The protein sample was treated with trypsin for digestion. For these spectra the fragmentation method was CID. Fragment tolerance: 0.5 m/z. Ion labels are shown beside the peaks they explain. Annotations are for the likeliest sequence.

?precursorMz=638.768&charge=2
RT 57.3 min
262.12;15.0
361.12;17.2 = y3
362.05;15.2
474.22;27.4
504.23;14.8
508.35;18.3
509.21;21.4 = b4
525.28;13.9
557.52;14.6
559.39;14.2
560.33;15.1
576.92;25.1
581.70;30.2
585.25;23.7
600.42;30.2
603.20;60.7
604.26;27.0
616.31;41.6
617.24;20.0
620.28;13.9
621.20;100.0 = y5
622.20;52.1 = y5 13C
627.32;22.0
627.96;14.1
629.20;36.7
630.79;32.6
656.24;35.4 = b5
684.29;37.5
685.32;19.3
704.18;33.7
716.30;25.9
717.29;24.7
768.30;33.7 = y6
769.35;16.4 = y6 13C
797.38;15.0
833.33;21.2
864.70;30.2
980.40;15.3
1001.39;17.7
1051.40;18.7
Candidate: MDDFFPYADR [90%]
Matched intensity: 26%
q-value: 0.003
Measured neutral mass: 1275.521 Da
Order not fixed by the main ion series: M1-F4, P6-Y7, A8-R10